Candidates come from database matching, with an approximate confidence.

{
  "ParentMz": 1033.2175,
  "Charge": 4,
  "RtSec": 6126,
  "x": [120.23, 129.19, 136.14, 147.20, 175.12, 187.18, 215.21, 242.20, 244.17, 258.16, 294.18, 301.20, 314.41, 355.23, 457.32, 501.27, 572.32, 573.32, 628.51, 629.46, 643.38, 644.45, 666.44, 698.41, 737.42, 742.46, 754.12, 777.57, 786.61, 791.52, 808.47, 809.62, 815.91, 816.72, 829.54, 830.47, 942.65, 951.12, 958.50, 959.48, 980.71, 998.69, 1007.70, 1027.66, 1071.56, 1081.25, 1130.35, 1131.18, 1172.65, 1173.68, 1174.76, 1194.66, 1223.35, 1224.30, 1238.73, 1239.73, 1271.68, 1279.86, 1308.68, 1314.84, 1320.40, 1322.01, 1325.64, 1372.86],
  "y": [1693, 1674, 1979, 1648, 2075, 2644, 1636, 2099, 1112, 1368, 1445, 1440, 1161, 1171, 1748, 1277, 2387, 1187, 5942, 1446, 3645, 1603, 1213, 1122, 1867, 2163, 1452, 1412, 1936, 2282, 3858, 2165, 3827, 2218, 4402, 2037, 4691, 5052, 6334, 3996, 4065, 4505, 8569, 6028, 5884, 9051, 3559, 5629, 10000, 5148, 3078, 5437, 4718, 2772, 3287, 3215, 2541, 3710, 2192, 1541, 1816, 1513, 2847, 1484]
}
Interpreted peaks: 120.23 Imm-F, 129.19 y1-H2O, 136.14 Imm-Y, 147.20 y1, 244.17 b2, 294.18 y2, 301.20 b3, 457.32 y3, 572.32 y4, 573.32 y4 isotope, 628.51 b11++, 643.38 y5, 644.45 y5 isotope, 742.46 y6, 786.61 y14++ or b14++, 829.54 y7, 830.47 y7 isotope, 958.50 y8, 959.48 y8 isotope, 1071.56 y9, 1081.25 b19++, 1131.18 b20++, 1172.65 y10, 1173.68 y10 isotope, 1271.68 y11, 1308.68 b24++
Match: DQGSRHDSEQDNSDN(deam)NTIFVQGLGENVTIESVADYFK (very weak, 25%); or DQGSRHDSEQDN(deam)SDNNTIFVQGLGENVTIESVADYFK (very weak, 20%); or DQGSRHDSEQ(deam)DNSDNNTIFVQGLGENVTIESVADYFK (very weak, 20%); or DQGSRHDSEQDNSDNN(deam)TIFVQGLGENVTIESVADYFK (very weak, 10%)
Observed mass: 4128.841 Da

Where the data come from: The sample is from Mus musculus. The study examines the order of chromatin and transcription changes during X chromosome loss of activity, induced by doxycycline-driven Xist expression in female mouse embryonic stem cells. To find HDAC3 interaction partners, anti-FLAG immunoprecipitations from endogenously 3xFLAG-tagged HDAC3 cells were compared with untagged parental cells by label-free mass spectrometry, in five replicates each. Experimental condition: strain: TX1072 female embryonic stem cell line or derived clone; material: embryonic stem cell nuclear extract; extract: anti-FLAG immunoprecipitation, on-bead digest. Protease used: trypsin. These are HCD spectra acquired on Orbitrap Fusion. MS2 resolution: low (0.5 m/z tolerance).